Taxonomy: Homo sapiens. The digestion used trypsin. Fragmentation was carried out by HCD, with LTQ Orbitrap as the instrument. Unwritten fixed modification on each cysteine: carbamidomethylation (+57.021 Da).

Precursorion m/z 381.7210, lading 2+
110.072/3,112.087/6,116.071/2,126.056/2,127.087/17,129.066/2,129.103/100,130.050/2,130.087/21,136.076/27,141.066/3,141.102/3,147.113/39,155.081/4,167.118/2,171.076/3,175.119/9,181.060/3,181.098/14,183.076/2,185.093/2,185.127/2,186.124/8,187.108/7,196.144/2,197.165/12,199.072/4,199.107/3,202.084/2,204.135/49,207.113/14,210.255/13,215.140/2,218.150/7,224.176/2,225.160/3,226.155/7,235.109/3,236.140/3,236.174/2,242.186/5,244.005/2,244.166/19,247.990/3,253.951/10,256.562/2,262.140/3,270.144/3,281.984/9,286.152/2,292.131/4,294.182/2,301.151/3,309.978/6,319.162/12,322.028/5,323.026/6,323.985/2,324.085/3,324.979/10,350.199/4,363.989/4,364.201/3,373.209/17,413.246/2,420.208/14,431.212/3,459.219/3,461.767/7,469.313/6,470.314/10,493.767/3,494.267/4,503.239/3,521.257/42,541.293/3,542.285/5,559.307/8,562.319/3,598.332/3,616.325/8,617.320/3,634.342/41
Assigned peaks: 147.113 is y1; 204.135 is y2; 319.162 is y3; 420.208 is y4; 521.257 is y5; 634.342 is y6; 242.186 is b2; 559.307 is b5; 616.325 is b6; 129.103 is y1-H2O; 130.087 is y1-NH3; 186.124 is y2-H2O; 187.108 is y2-NH3; 301.151 is y3-H2O; 617.320 is y6-NH3; 224.176 is b2-H2O; 225.160 is b2-NH3; 541.293 is b5-H2O; 542.285 is b5-NH3; 373.209 is p-NH3++; 431.212 is int(LTTD)
Match: KLTTDGK 0.99
Precursor mass error: -1.1 ppm
Matched intensity: 54%
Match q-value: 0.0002
Precursor neutral mass: 761.427 Da
Residues whose order the peaks leave open: none